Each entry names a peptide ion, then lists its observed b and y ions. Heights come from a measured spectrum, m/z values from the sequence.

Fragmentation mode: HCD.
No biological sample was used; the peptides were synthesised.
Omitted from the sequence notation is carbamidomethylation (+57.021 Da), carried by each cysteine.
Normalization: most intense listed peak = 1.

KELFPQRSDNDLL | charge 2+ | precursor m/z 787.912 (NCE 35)
    [132.102,0.030] y1
    [245.186,0.070] y2
    [258.145,0.190] b2
    [371.229,0.160] b3
    [518.297,0.220] b4
    [551.288,0.030] b9^2
    [665.823,0.380] b11^2
    [722.365,0.080] b12^2
    [832.416,0.050] y7
    [1057.527,1.000] y9
    [1101.569,0.050] b9
    [1204.596,0.280] y10
    [1317.680,0.210] y11
    [1330.639,0.060] b11
    [1446.722,0.070] y12

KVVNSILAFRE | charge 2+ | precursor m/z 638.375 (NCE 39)
    [148.060,0.040] y1
    [228.171,0.180] b2
    [304.162,0.100] y2
    [327.239,0.140] b3
    [451.230,0.120] y3
    [522.267,0.260] y4
    [635.351,0.440] y5
    [748.435,0.220] y6
    [835.467,0.400] y7
    [949.510,0.620] y8
    [1048.579,1.000] y9
    [1147.647,0.300] y10

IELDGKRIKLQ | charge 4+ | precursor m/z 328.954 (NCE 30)
    [147.076,0.560] y1
    [243.134,0.230] b2
    [260.160,0.170] y2
    [281.524,0.170] y7^3
    [319.866,0.070] y8^3
    [351.885,0.030] b9^3
    [356.218,0.020] b3
    [357.561,0.040] y9^3
    [388.255,0.050] y3
    [393.271,0.100] y6^2
    [421.782,0.810] y7^2
    [479.296,1.000] y8^2
    [501.340,0.030] y4
    [527.324,0.120] b9^2
    [535.838,0.140] y9^2
    [657.441,0.040] y5

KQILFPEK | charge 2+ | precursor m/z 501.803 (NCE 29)
    [147.113,0.290] y1
    [257.161,0.090] b2
    [276.155,0.070] y2
    [370.245,0.110] b3
    [373.208,1.000] y3
    [428.750,0.070] b7^2
    [483.329,0.080] b4
    [520.277,0.330] y4
    [630.397,0.300] b5
    [633.361,0.240] y5
    [727.450,0.020] b6
    [746.445,0.500] y6
    [856.493,0.160] b7
    [874.503,0.360] y7

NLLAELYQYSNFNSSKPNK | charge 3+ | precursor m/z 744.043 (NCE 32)
    [147.113,0.220] y1
    [228.134,1.000] b2
    [341.218,0.660] b3
    [358.208,0.770] y3
    [486.303,0.160] y4
    [660.367,0.210] y6
    [774.410,0.270] y7
    [788.873,0.140] y13^2
    [909.936,0.180] y15^2
    [921.479,0.180] y8
    [945.455,0.200] y16^2
    [1035.522,0.230] y9
    [1122.554,0.540] y10
    [1285.617,0.680] y11
    [1413.676,0.160] y12
    [1576.739,0.170] y13

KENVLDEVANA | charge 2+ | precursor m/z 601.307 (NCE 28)
    [204.098,0.690] y2
    [258.145,0.030] b2
    [275.135,0.250] y3
    [350.187,0.030] b6^2
    [372.188,0.040] b3
    [374.203,0.040] y4
    [414.709,0.190] b7^2
    [464.243,0.170] b8^2
    [471.256,0.230] b4
    [499.761,0.110] b9^2
    [503.246,0.020] y5
    [556.783,0.030] b10^2
    [584.340,0.340] b5
    [618.273,0.020] y6
    [699.367,0.290] b6
    [731.357,0.030] y7
    [828.410,1.000] b7
    [927.478,0.890] b8
    [998.515,0.750] b9
    [1112.558,0.020] b10

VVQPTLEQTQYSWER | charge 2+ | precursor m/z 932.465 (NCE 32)
    [175.119,0.140] y1
    [199.144,0.360] b2
    [304.162,0.070] y2
    [327.203,0.300] b3
    [490.241,0.090] y3
    [577.273,0.230] y4
    [638.387,0.020] b6
    [740.336,0.220] y5
    [769.368,0.310] y12^2
    [868.395,0.210] y6
    [969.442,0.340] y7
    [1097.501,0.390] y8
    [1226.544,0.430] y9
    [1339.628,0.180] y10
    [1440.675,0.150] y11
    [1537.728,1.000] y12
    [1665.787,0.060] y13

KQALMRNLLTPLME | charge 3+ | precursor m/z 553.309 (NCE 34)
    [148.060,1.000] y1
    [257.161,0.020] b2
    [279.101,0.470] y2
    [328.198,0.010] b3
    [421.737,0.020] b7^2
    [478.279,0.100] b8^2
    [489.238,0.050] y4
    [534.821,0.170] b9^2
    [585.345,0.650] b10^2
    [633.871,0.400] b11^2
    [690.413,0.440] b12^2
    [755.933,0.030] b13^2
    [955.551,0.020] b8
    [1068.635,0.040] b9
    [1169.682,0.060] b10

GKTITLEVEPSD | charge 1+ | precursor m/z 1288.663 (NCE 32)
    [186.124,0.480] b2
    [221.077,0.230] y2
    [287.171,0.340] b3
    [318.130,0.790] y3
    [400.255,0.630] b4
    [447.172,0.170] y4
    [501.303,0.610] b5
    [614.387,0.610] b6
    [743.430,0.840] b7
    [842.498,1.000] b8
    [971.541,0.970] b9

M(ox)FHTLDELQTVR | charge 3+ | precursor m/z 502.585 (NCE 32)
    [175.119,0.250] y1
    [252.150,0.020] y4^2
    [267.112,0.020] b4^2
    [274.187,0.090] y2
    [295.111,0.010] b2
    [308.692,0.020] y5^2
    [375.235,0.630] y3
    [381.168,0.100] b6^2
    [432.170,0.090] b3
    [445.689,0.050] b7^2
    [487.269,0.050] y8^2
    [503.294,1.000] y4
    [533.218,0.100] b4
    [616.378,0.200] y5
    [646.302,0.070] b5
    [745.420,0.060] y6
    [761.329,0.290] b6
    [860.447,0.060] y7
    [890.371,0.520] b7
    [1003.455,0.050] b8

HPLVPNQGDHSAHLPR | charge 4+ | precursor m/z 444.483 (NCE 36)
    [175.119,0.330] y1
    [235.119,0.630] b2
    [261.661,0.090] y4^2
    [272.172,0.900] y2
    [272.666,0.020] b5^2
    [297.180,0.020] y5^2
    [340.696,0.050] y6^2
    [348.203,0.400] b3
    [385.256,0.400] y3
    [409.225,0.340] y7^2
    [443.553,0.020] y12^3
    [447.271,1.000] b4
    [466.738,0.030] y8^2
    [495.249,0.140] y9^2
    [522.315,0.360] y4
    [559.279,0.020] y10^2
    [593.352,0.380] y5
    [616.300,0.070] y11^2
    [658.367,0.050] b6
    [664.826,0.070] y12^2
    [680.384,0.670] y6
    [817.443,0.190] y7
    [932.470,0.050] y8
    [989.491,0.060] y9

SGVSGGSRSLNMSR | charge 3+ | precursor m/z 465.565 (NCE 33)
    [145.061,0.050] b2
    [175.119,0.060] y1
    [244.129,0.040] b3
    [331.161,0.010] b4
    [504.256,0.050] y9^2
    [507.234,0.020] y4
    [532.767,0.260] y10^2
    [567.272,0.060] b12^2
    [576.283,1.000] y11^2
    [620.318,0.020] y5
    [625.817,0.110] y12^2
    [654.328,0.090] y13^2
    [707.350,0.030] y6